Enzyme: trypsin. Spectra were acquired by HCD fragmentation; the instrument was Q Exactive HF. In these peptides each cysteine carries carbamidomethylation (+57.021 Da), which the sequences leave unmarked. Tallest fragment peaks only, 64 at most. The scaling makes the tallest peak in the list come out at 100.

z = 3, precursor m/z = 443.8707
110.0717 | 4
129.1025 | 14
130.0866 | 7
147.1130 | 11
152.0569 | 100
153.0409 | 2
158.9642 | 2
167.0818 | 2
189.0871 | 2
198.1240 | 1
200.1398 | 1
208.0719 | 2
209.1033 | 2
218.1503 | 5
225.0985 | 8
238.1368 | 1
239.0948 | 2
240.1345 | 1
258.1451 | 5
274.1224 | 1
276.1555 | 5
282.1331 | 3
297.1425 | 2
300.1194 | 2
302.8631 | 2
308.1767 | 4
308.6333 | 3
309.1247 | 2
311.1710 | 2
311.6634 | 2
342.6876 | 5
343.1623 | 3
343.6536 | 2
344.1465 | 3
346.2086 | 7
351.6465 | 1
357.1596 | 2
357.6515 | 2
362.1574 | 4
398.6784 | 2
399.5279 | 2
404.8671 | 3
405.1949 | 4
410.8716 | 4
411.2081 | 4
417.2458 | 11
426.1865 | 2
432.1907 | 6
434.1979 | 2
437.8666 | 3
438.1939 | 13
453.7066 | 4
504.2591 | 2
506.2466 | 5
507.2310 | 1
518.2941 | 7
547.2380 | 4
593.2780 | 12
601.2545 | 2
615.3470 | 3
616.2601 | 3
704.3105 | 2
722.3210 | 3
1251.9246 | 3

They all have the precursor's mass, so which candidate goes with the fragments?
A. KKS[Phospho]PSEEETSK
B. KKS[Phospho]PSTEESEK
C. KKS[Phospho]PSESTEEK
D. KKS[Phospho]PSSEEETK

Answer: C
Totals of matched b and y ions: 7 for A, 6 for B, 10 for C and 6 for D.

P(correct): 98%
Explained peaks: 147.1130 y1; 276.1555 y2; 405.1949 y3; 506.2466 y4; 593.2780 y5; 297.1425 y5^2; 722.3210 y6; 453.7066 y8^2; 601.2545 y10^2; 129.1025 b2^2; 130.0866 y1-17; 258.1451 y2-18; 704.3105 y6-18; 411.2081 precursor-98^3; 437.8666 precursor-18^3; 438.1939 precursor-17^3